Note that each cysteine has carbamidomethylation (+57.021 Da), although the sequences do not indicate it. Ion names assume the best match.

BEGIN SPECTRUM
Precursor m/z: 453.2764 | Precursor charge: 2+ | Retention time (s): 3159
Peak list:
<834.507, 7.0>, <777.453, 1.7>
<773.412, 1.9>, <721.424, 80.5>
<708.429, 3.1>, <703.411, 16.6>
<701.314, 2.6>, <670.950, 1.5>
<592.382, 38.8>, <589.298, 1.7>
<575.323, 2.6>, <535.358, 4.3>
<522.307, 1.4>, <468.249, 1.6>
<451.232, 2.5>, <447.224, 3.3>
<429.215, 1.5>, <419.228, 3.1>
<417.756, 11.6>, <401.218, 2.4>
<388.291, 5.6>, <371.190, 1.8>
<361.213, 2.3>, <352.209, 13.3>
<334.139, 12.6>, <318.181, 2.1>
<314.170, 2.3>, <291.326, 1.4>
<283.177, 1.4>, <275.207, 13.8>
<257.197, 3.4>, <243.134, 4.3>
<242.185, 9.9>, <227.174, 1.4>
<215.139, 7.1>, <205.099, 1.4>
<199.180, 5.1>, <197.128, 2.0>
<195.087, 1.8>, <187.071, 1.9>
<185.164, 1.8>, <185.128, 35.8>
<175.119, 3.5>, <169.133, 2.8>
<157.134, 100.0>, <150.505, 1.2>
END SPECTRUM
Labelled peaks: 275.207 (y2), 388.291 (y3), 535.358 (y4), 592.382 (y5), 721.424 (y6), 361.213 (y6^2), 834.507 (y7), 417.756 (y7^2), 185.128 (b2), 314.170 (b3), 371.190 (b4), 257.197 (y2-H2O), 703.411 (y6-H2O), 352.209 (y6-H2O^2), 157.134 (a2), 187.071 (int EG), 215.139 (int LE-CO), 242.185 (int LK), 243.134 (int LE), 318.181 (int GFL), 334.139 (int EGF), 447.224 (int LEGF)
Peptide: ALEGFLKK
Confidence: near certain
Modified residues: none | Chemical formula: C43H72N10O11 | Calculated mass: 904.5382 Da | Mass error: +0.0 ppm | Matched intensity: 88% | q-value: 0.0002 | Source protein: Glycine--tRNA ligase beta subunit (glyS, O67898) | Organism: Aquifex aeolicus | Measured neutral mass: 904.538 Da

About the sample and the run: Biological source: Aquifex aeolicus. Conditions of this sample: strain: VF5; material: cells; medium: SME mineral medium with H2/CO2 and thiosulfate; time: late exponential phase; extract: soluble fraction. Proteins were cut into peptides with trypsin. Recorded with HCD fragmentation (instrument: Q Exactive).